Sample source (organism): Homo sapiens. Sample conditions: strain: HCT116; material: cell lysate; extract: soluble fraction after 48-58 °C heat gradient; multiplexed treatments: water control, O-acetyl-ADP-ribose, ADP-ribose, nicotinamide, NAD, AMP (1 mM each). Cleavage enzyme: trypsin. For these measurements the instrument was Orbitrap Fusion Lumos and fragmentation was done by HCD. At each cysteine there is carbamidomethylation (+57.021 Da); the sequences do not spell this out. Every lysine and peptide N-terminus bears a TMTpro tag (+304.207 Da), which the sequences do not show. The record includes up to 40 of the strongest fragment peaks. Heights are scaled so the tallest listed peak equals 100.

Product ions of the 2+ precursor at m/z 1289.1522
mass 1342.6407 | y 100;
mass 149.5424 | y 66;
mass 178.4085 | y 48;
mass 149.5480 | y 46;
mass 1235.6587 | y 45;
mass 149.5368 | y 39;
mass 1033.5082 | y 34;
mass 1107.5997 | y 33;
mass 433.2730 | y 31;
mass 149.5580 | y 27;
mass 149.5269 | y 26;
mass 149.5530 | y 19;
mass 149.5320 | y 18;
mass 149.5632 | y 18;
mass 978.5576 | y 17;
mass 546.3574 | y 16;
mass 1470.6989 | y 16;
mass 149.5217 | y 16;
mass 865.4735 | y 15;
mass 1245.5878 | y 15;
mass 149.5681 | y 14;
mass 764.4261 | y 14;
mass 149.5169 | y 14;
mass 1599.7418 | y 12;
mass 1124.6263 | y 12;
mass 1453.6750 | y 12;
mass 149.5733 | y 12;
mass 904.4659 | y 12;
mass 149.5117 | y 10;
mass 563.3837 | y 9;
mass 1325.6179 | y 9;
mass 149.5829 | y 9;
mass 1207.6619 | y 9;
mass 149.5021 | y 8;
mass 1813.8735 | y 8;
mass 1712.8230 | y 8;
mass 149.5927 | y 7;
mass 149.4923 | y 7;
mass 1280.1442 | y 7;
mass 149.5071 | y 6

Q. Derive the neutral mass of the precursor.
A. That works out to 2576.290 Da: (m/z − 1.00728) × 2.

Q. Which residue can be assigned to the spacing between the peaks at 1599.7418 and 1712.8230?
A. A difference of 113.0812 is observed; it matches leucine or isoleucine (L/I), residue mass 113.0841.

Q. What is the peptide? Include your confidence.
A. QIW[+31.9898]TLEQPPDEAGSAAVCLR (probable, 90%)

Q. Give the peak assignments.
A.
- 433.2730: b1
- 546.3574: b2
- 764.4261: b3
- 865.4735: b4
- 904.4659: y9
- 978.5576: b5
- 1033.5082: y10
- 1107.5997: b6
- 1207.6619: a7
- 1235.6587: b7
- 1245.5878: y12
- 1280.1442: parent-H2O(2+)
- 1325.6179: y13-NH3
- 1342.6407: y13
- 1453.6750: y14-NH3
- 1470.6989: y14
- 1599.7418: y15
- 1712.8230: y16
- 1813.8735: y17

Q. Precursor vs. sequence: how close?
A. The expected m/z is 1289.1505, making the error +1.3 ppm.